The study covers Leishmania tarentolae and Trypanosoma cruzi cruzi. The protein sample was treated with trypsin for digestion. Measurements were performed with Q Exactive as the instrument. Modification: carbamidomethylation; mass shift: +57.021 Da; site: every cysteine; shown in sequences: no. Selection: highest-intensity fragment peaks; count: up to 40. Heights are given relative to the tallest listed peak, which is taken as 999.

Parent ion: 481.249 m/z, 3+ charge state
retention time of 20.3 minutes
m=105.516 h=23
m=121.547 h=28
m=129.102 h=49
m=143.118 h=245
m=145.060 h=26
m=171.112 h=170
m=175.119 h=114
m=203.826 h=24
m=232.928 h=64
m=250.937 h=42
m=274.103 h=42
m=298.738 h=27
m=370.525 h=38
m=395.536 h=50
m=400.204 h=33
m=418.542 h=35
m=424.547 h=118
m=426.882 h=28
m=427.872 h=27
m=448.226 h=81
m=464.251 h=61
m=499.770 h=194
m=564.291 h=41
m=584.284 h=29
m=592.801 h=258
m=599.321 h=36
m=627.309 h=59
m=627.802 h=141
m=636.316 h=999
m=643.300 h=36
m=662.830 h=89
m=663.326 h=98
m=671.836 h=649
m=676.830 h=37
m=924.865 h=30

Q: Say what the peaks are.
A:
y1 175.119
y4 599.321
y6^2 400.204
y7^2 464.251
y8^2 499.770
y9^2 564.291
y10^2 592.801
y10^3 395.536
y11^2 636.316
y11^3 424.547
y12^2 671.836
y12^3 448.226
b2 171.112
y10-NH3^2 584.284
y11-H2O^2 627.309
y11-NH3^2 627.802
y12-H2O^2 662.830
y12-NH3^2 663.326
a2 143.118
internal-SG 145.060
internal-SGE 274.103

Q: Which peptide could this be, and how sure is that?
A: {"VASGEAKAEHMRR": 0.99}